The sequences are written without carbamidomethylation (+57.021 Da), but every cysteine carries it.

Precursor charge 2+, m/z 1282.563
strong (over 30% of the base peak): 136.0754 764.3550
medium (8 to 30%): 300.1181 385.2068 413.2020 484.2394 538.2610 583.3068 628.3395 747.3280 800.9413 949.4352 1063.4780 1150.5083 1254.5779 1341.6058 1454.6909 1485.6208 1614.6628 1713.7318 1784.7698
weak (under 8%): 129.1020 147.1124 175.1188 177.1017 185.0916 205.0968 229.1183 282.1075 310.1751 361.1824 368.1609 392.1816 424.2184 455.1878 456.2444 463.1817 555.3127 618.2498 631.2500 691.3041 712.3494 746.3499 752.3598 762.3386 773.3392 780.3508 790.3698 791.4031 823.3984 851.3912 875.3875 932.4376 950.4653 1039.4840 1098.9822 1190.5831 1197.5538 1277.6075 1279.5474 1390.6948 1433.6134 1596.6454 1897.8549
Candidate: GFYPSDISVEW(kyn)ESNGQPENNYK
Match probability: 85%
Molecular formula: C113H158N28O41 | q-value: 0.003 | Order not shown by the fragments: G1-F2, P4-I7, S8-W11, G15-Q16, P17-E18
Fragment assignments: 764.3550 [y6], 136.0754 [imm(Y)], 300.1181 [int(PSD)], 1150.5083 [y10], 538.2610 [y4], 949.4352 [y8], 747.3280 [y6-NH3], 1784.7698 [y15], 413.2020 [int(PSDI)], 1063.4780 [y9], 1279.5474 [y11], 424.2184 [y3], 463.1817 [int(YPSD)], 310.1751 [y2], 368.1609 [b3], 205.0968 [b2], 618.2498 [int(PENNY)], 746.3499 [y6-H2O], 752.3598 [a7], 455.1878 [int(PENN)], 780.3508 [b7], 1098.9822 [y19^2], 129.1020 [y1-H2O], 229.1183 [int(DI)], 282.1075 [int(PSD-H2O)], 875.3875 [y7-NH3], 762.3386 [b7-H2O], 147.1124 [y1], 177.1017 [a2], 185.0916 [int(PS)]

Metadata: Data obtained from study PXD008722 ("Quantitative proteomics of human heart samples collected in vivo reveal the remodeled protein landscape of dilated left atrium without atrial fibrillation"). The sample is from Homo sapiens. The digestion used trypsin. The fragmentation method was HCD, and the measurements were made on Q Exactive.